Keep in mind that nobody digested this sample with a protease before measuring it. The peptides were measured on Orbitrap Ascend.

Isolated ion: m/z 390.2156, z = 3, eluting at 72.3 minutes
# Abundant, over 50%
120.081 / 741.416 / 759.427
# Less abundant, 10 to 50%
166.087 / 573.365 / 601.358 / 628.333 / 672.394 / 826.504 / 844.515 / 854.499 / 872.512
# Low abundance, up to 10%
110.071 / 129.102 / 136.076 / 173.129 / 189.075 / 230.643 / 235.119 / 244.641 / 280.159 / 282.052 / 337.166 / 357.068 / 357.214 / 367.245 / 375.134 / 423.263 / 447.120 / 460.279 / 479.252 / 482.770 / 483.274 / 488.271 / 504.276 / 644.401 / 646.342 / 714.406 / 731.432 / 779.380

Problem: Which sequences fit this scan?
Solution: LPRPHASIMF
Assignment confidence: high, 99%

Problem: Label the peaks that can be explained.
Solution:
m/z 110.07: H immonium
m/z 120.08: F immonium
m/z 166.09: y1+
m/z 235.12: PH internal
m/z 367.25: b3+
m/z 488.27: PRPH internal
m/z 573.37: a5+
m/z 601.36: b5+
m/z 644.40: a6+
m/z 646.34: PRPHAS internal
m/z 672.39: b6+
m/z 731.43: a7+
m/z 741.42: b7-H2O+
m/z 759.43: b7+
m/z 844.52: a8+
m/z 854.50: b8-H2O+
m/z 872.51: b8+

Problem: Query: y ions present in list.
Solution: y1.

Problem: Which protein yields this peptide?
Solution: ATP-dependent RNA helicase A (DHX9, Q08211), residues 479 to 488.

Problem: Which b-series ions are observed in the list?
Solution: b3, b5, b6, b7 and b8.

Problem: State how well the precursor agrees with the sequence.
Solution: We calculate m/z 390.2147, so the error is +2.3 ppm.